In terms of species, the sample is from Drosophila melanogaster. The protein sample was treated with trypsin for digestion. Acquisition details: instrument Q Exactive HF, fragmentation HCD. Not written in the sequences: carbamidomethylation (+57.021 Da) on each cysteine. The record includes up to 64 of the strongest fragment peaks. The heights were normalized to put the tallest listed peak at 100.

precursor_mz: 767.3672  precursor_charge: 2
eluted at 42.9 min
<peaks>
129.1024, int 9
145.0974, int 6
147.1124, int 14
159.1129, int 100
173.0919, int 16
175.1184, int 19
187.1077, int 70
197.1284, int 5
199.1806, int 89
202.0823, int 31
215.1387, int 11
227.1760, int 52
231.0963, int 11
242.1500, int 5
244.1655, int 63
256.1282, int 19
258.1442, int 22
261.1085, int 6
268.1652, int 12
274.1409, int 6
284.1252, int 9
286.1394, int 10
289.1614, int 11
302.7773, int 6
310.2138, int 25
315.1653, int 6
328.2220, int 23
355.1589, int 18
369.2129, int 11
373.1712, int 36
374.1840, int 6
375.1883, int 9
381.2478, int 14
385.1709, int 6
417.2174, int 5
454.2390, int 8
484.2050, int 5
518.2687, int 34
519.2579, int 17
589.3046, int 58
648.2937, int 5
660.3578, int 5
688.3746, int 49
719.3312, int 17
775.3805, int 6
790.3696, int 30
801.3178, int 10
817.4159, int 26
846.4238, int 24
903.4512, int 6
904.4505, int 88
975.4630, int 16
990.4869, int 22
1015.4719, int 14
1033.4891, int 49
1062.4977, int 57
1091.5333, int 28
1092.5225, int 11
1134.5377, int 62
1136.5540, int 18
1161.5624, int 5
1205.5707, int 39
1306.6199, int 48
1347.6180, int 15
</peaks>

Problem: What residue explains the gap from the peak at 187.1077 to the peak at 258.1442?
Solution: The residue matching the gap of 71.0365 is alanine (A), residue mass 71.0371.

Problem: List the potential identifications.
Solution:
1) SVADVSEADTESVPK (high)

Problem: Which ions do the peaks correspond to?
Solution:
159.1129: a2
187.1077: b2
244.1655: y2
1062.4977: y10
373.1712: b4
846.4238: y8
258.1442: b3
355.1589: b4-H2O
975.4630: y9
1347.6180: y13
147.1124: y1
286.1394: int(VAD)
129.1024: y1-H2O
775.3805: y7
660.3578: y6
1161.5624: y11
Likely co-fragmented peptide: LLTATESEVATQNR, charge 2, m/z 766.90; its peaks: y1 175.1184, b2 227.1760, y2 289.1614, b3 328.2220, y3 417.2174, y4 518.2687, y5 589.3046, y6 688.3746, y7 817.4159, y8 904.4505, y9 1033.4891, y10 1134.5377, y11 1205.5707, y12 1306.6199